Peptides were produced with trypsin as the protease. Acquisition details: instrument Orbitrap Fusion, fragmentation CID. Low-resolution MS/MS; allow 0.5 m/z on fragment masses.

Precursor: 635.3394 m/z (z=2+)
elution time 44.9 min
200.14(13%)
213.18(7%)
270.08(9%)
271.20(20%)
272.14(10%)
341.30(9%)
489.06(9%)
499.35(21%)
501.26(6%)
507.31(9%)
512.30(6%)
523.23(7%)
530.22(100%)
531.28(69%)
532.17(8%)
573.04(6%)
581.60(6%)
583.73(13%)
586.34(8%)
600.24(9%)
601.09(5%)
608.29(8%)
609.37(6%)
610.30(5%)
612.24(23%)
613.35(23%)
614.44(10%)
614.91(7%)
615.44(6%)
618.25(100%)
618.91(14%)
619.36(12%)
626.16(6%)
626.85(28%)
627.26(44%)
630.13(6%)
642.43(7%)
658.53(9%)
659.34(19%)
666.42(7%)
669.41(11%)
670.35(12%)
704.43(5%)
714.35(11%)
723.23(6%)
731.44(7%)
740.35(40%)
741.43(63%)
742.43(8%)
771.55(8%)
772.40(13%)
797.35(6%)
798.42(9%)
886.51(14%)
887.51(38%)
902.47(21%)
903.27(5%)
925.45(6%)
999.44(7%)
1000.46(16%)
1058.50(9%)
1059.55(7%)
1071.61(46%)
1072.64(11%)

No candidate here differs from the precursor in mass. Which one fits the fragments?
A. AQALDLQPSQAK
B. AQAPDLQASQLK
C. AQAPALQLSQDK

Which one? A, AQALDLQPSQAK. Count of matched b and y ions: 11 for A, 5 for B and 5 for C.

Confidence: 99%
Identified fragments: b2 = 200.14, b3 = 271.20, b5 = 499.35, y5-H2O = 512.30, y5 = 530.22, b6 = 612.24, prec-NH3 2+ = 627.26, y6 = 658.53, b7 = 740.35, y7 = 771.55, y8 = 886.51, y9 = 999.44